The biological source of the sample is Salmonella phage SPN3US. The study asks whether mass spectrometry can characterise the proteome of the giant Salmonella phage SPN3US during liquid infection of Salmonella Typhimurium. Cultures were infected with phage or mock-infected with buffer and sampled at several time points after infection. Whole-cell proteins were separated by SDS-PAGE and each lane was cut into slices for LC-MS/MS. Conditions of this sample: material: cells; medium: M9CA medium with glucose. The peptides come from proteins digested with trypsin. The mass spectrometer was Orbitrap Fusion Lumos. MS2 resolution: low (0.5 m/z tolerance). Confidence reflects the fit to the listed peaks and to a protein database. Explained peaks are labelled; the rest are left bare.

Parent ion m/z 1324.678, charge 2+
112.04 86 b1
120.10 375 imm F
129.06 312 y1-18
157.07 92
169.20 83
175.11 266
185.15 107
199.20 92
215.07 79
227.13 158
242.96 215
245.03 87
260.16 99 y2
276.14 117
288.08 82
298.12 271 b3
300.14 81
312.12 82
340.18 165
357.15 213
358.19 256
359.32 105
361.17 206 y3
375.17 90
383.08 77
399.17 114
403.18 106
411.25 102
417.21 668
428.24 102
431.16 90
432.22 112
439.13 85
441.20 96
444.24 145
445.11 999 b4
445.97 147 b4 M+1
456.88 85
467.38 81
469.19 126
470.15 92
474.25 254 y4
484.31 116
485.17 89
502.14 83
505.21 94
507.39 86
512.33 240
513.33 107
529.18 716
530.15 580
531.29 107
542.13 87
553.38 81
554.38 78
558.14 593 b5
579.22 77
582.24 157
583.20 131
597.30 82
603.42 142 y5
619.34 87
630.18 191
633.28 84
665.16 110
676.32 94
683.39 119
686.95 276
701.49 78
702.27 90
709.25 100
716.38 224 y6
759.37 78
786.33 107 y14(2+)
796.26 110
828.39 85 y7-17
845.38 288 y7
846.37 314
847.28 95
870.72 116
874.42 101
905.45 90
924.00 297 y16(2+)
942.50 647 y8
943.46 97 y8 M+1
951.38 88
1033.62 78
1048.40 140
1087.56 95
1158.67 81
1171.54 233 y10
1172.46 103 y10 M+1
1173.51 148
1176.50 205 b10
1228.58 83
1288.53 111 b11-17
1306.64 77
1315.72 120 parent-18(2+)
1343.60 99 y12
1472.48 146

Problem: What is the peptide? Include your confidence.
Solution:
- [-18.0106]-EEGFIEDFKVEGDTKPELELTLK | fairly confident, 90%